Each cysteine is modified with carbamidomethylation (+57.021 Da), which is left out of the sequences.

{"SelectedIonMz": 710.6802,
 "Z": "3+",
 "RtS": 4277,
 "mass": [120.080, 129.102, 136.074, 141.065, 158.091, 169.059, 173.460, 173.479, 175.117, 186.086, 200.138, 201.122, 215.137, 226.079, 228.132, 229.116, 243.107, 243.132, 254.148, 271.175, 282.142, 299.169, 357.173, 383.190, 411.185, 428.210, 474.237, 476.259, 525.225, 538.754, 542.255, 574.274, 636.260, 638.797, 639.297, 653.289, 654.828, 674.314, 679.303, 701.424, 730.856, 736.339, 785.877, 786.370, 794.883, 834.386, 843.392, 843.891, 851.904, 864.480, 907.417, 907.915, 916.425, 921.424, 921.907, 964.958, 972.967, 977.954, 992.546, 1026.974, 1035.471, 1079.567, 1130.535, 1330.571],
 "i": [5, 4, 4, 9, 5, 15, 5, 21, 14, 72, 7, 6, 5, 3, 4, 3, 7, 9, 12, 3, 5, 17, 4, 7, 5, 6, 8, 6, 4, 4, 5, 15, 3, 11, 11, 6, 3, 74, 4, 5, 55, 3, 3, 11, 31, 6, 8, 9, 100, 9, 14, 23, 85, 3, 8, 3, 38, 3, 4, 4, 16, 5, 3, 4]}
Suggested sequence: ANLENQIAEAEERGEMAVR
ID confidence: 99%
Lower-ranked matches: none
Modifications: none | Molecular formula: C86H144N28O33S | Precursor mass error: +0.8 ppm | Matched intensity: 81% | Bond coverage: 12 of 18 | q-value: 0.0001 | Observed mass: 2129.019 Da | Order taken from the database: A1-N2, E12-E15, M16-V18
Fragment assignments:
* 158.091 = a2
* 169.059 = b2-NH3
* 175.117 = y1
* 186.086 = b2
* 200.138 = NL-CO internal
* 215.137 = LE-CO internal
* 228.132 = NL internal
* 243.107 = NQ internal
* 243.132 = LE internal
* 271.175 = a3
* 282.142 = b3-NH3
* 299.169 = b3
* 357.173 = NLE internal
* 411.185 = b4-NH3
* 428.210 = b4
* 474.237 = y8²⁺
* 476.259 = y4
* 525.225 = b5-NH3
* 538.754 = y9²⁺
* 542.255 = b5
* 574.274 = y10²⁺
* 638.797 = y11²⁺
* 639.297 = y11²⁺ 13C
* 653.289 = b6-NH3
* 674.314 = y12²⁺
* 730.856 = y13²⁺
* 785.877 = y14-H2O²⁺
* 786.370 = y14-NH3²⁺
* 794.883 = y14²⁺
* 843.392 = y15-NH3²⁺
* 843.891 = y15-NH3²⁺ 13C
* 851.904 = y15²⁺
* 907.417 = y16-H2O²⁺
* 907.915 = y16-NH3²⁺
* 916.425 = y16²⁺
* 972.967 = y17²⁺

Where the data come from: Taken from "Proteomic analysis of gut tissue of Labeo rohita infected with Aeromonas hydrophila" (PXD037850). The sample was taken from Labeo rohita. SDS lysis, FASP trypsin digestion, C18 tip cleanup; 1 ug peptides on Easy-nLC 1200 with Orbitrap Fusion, 120 min gradient, DDA, label-free quantification. Recorded for this sample: material: intestine tissue; treatment: vehicle (PBS injection); time: 48 hours post infection. Digestion: trypsin. Acquired on Orbitrap Fusion with HCD.